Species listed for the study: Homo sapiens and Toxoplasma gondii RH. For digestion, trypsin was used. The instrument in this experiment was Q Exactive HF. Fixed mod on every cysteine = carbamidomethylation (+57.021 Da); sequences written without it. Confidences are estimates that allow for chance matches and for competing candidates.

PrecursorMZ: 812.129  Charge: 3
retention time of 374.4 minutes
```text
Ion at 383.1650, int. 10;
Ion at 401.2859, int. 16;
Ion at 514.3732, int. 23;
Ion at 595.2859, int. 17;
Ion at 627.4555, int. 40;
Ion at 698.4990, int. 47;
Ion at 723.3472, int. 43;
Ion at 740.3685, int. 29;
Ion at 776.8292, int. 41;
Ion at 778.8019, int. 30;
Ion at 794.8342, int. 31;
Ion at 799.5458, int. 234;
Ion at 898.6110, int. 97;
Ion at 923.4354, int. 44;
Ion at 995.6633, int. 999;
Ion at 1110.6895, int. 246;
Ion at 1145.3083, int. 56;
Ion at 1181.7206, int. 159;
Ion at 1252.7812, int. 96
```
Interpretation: GQLQNAQSILEAADPVTALLLLR - near certain
Chemical formula: C107H184N30O34
Calculated mass: 2433.3591 Da
Protein: Ankyrin repeat-containing protein (BN1205_078640, B6KAP5)
Protein positions: 585-607
Taxon: Toxoplasma gondii
Observed mass: 2433.365 Da
Ions assigned:
401.2859	y3
514.3732	y4
627.4555	y5
698.4990	y6
799.5458	y7
898.6110	y8
995.6633	y9
1110.6895	y10
1181.7206	y11
1252.7812	y12
740.3685	b7
595.2859	b6-NH3
723.3472	b7-NH3